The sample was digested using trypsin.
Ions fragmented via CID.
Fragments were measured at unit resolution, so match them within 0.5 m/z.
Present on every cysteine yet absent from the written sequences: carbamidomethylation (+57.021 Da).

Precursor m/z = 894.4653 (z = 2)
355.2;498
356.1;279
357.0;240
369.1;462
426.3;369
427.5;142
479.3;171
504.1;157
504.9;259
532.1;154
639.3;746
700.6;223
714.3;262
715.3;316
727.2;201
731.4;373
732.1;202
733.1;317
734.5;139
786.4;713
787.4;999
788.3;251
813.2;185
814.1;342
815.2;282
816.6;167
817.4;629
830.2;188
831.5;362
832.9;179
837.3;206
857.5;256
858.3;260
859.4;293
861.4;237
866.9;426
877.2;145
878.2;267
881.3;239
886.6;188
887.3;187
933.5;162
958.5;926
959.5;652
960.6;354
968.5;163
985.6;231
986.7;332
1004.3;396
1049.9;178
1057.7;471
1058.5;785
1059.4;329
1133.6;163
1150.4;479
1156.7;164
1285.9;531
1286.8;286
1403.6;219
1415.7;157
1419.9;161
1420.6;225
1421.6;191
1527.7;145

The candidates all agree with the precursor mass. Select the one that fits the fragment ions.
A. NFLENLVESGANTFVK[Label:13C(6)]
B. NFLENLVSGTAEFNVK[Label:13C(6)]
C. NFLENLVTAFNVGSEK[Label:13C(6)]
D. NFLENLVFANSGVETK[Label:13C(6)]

The answer is NFLENLVTAFNVGSEK[Label:13C(6)], option C. Match counts for b and y ions: 8 for A, 8 for B, 13 for C and 7 for D.

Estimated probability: 99%
Interpreted peaks: y3 369.1, y4 426.3, y4+i 427.5, b4 504.1, y6 639.3, b6-NH3 714.3, b6 731.4, y7 786.4, y8 857.5, y9 958.5, y9+i 959.5, y10 1057.7